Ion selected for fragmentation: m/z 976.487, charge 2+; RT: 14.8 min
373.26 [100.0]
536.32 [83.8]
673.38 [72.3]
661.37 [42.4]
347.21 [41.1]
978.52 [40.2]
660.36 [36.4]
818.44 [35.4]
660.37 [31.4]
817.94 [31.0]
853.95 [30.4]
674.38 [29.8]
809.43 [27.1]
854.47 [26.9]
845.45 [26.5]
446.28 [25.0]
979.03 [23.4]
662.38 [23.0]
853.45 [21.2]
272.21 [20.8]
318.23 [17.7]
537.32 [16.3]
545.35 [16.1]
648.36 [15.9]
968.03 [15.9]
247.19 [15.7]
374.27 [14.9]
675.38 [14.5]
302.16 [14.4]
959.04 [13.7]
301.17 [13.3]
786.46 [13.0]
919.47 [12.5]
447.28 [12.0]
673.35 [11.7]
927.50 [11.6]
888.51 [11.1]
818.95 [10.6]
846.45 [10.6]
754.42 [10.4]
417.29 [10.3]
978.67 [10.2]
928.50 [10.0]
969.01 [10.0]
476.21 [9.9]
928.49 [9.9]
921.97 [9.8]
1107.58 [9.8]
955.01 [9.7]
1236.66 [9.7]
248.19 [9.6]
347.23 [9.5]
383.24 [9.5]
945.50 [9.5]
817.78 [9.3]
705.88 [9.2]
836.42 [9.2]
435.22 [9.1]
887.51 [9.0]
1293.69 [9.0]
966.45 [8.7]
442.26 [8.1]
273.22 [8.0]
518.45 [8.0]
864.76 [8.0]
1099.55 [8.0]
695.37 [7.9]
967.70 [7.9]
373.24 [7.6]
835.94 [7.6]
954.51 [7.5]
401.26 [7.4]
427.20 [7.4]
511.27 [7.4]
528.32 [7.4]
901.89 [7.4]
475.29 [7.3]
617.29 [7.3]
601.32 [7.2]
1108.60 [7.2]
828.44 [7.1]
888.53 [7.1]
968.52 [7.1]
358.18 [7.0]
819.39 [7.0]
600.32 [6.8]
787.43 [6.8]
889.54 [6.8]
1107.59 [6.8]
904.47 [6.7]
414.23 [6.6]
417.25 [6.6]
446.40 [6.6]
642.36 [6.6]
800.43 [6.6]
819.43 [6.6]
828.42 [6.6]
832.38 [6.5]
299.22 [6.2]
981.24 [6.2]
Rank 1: VFAQVDGQGYTIHYTPR
Certainty: 0.50
Lower-ranked matches: VFAQVDGQGYTLHYTPR - 0.50
Observed mass: 1950.959 Da
Peak identities (best match):
- 373.26: y3+
- 536.32: y4+
- 673.38: y5+
- 660.36: b6+
- 817.94: y14++
- 674.38: y5+ 13C
- 845.45: b8+
- 446.28: b4+
- 853.45: y15++
- 272.21: y2+
- 318.23: b3+
- 537.32: y4+ 13C
- 545.35: b5+
- 247.19: b2+
- 374.27: y3+ 13C
- 786.46: y6+
- 846.45: b8+ 13C
- 1107.58: y9+
- 887.51: y7+
- 528.32: b5-NH3+
- 828.44: b8-NH3+
- 787.43: y6+ 13C
- 642.36: b6-H2O+

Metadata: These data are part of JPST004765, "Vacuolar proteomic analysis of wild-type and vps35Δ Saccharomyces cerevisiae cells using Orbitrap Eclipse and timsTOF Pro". The material is from Saccharomyces cerevisiae. Label-free proteomics of vacuoles isolated from wild-type and vps35Δ (retromer-deficient) Saccharomyces cerevisiae BY4741 cells harvested at stationary phase. The aim is to identify retromer cargoes that accumulate on vacuoles when retromer fails and that promote vacuolar membrane curvature linked to lipid droplet degradation. Recorded for this sample: strain: BY4741; material: isolated vacuoles; genotype: vps35 deletion; time: stationary phase. The enzyme used for digestion was trypsin. The fragment scans are low resolution (about ±0.5 m/z).